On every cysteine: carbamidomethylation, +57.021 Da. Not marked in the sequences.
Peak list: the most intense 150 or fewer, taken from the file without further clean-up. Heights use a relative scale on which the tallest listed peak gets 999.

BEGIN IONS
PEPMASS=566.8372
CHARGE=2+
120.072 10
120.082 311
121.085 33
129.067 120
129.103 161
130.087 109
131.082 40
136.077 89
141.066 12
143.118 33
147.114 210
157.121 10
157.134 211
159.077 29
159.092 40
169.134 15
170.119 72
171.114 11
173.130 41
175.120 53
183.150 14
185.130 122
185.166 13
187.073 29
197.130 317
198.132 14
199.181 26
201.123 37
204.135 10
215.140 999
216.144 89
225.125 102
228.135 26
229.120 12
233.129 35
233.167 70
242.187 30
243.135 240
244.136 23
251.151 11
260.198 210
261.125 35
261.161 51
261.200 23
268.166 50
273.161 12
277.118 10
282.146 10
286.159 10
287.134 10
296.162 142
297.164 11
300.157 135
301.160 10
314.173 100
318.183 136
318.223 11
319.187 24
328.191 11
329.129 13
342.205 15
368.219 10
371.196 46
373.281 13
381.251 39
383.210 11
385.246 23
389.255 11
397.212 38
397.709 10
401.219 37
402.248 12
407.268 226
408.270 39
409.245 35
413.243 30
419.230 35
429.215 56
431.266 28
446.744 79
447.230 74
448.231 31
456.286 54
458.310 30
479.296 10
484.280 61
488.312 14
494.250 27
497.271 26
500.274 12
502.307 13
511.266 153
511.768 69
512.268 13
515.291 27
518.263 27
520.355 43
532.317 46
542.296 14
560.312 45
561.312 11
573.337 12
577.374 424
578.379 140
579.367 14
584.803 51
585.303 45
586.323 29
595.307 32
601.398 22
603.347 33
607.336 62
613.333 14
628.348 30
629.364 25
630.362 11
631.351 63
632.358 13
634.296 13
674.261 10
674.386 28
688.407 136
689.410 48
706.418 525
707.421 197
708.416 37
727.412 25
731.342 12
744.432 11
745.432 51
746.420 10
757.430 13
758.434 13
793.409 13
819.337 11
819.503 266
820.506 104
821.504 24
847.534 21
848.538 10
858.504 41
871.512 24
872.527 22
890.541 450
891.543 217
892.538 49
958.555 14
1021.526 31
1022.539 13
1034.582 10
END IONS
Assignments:
147.114  y1 +K
260.198  y2 +L
407.268  y3 +F
520.355  y4 +L
577.374  y5 +G
706.418  y6 +E
819.503  y7 +L
890.541  y8 +A
243.135  b2 +EI
314.173  b3 +A
129.103  y1-H2O
130.087  y1-NH3
242.187  y2-H2O
389.255  y3-H2O
688.407  y6-H2O
872.527  y8-H2O
225.125  b2-H2O
296.162  b3-H2O
409.245  b4-H2O
595.307  b6-H2O
215.140  a2
143.118  int GL-CO
157.134  int IA-CO
159.077  int EG-CO
171.114  int GL
185.130  int IA
187.073  int EG
233.167  int LF-CO
261.161  int LF
282.146  int LEG-H2O
300.157  int LEG
318.183  int GLF
371.196  int ALEG
413.243  int LEGL
431.266  int GLFL
447.230  int EGLF
120.082  immonium F
121.085  immonium F isotope
216.144  a2 isotope
244.136  b2 isotope
261.200  y2 isotope
297.164  b3-H2O isotope
301.160  int LEG isotope
319.187  int GLF isotope
408.270  y3 isotope
448.231  int EGLF isotope
578.379  y5 isotope
689.410  y6-H2O isotope
707.421  y6 isotope
820.506  y7 isotope
821.504  y7 2nd isotope
891.543  y8 isotope
Sequences that fit:
1. EIALEGLFLK [firm]
Mods: none
Monoisotopic mass: 1131.6540 Da
Precursor mass error: +5.2 ppm
Backbone bonds with an ion: 8 of 9
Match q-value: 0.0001
Neutral mass: 1131.660 Da
Order not fixed by the main ion series: E1-I2

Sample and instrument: organism=Arabidopsis thaliana. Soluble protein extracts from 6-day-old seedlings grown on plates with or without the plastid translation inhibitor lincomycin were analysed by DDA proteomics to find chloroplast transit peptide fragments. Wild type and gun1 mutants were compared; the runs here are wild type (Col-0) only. Sample conditions: strain: Col-0; genotype: wild type; material: seedlings (cotyledons); treatment: lincomycin; time: 6 days after sowing; extract: soluble protein fraction. Proteins were proteolysed with trypsin. The mass spectrometer was Q Exactive.